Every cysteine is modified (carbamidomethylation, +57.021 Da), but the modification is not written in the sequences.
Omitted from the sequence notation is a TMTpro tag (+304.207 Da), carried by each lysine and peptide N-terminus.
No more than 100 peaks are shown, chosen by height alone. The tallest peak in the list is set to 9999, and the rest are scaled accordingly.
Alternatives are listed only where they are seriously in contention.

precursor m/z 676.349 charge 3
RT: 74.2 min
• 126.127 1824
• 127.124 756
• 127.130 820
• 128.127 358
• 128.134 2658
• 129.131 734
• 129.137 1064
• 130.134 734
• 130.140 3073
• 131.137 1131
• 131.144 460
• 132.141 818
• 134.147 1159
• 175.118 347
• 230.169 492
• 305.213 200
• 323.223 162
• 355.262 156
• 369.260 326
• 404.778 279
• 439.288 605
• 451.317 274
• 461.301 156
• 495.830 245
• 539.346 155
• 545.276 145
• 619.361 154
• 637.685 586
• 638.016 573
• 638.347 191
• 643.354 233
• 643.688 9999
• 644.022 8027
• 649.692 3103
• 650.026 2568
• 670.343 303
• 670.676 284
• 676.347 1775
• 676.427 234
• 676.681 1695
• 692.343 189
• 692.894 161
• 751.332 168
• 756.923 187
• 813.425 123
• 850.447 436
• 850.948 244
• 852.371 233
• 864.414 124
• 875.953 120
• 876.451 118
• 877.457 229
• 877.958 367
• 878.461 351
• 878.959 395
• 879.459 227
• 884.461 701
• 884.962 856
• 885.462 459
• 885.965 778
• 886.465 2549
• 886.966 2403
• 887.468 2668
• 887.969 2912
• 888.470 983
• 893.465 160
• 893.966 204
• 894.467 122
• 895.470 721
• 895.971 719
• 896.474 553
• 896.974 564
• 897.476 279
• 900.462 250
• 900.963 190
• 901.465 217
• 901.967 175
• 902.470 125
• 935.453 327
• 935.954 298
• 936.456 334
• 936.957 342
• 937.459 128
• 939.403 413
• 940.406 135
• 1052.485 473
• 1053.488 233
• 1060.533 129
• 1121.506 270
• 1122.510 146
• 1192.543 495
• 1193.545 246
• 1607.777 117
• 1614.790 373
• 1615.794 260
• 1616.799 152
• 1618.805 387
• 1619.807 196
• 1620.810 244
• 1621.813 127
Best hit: KAS[Phospho]LSCFQNQR (secure)
Formula: C71[13C]14H142N21[15N]4O27PS | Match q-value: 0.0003 | Precursor neutral mass: 2026.025 Da | Order not fixed by the main ion series: Q8-Q10
Marked peaks:
tag reporter 126.127
tag reporter 127.124
tag reporter 127.130
tag reporter 128.127
tag reporter 128.134
tag reporter 129.131
tag reporter 129.137
tag reporter 130.134
tag reporter 130.140
tag reporter 131.137
tag reporter 131.144
tag reporter 132.141
tag reporter 134.147
y1 175.118
tag ion 305.213
b1^2 369.260
b2^2 404.778
b3-H3PO4^2 439.288
b4-H3PO4^2 495.830
b5-H3PO4^2 539.346
y4 545.276
b6-H3PO4^2 619.361
prec-H3PO4^3 643.688
prec-H3PO4^3 isotope 644.022
prec-H2O^3 670.343
prec-H2O^3 isotope 670.676
prec^3 676.347
prec^3 isotope 676.681
y5 692.343
b7-H3PO4^2 692.894
b8-H3PO4^2 756.923
y6 852.371
y7 939.403
y7 isotope 940.406
y8 1052.485
y8 isotope 1053.488
y9-H3PO4 1121.506
y9-H3PO4 isotope 1122.510
y10-H3PO4 1192.543
y10-H3PO4 isotope 1193.545

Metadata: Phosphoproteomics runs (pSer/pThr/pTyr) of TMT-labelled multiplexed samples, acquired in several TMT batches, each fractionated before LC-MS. The sample: fraction: 1. Digest: trypsin. The technique used to fragment the peptides was HCD.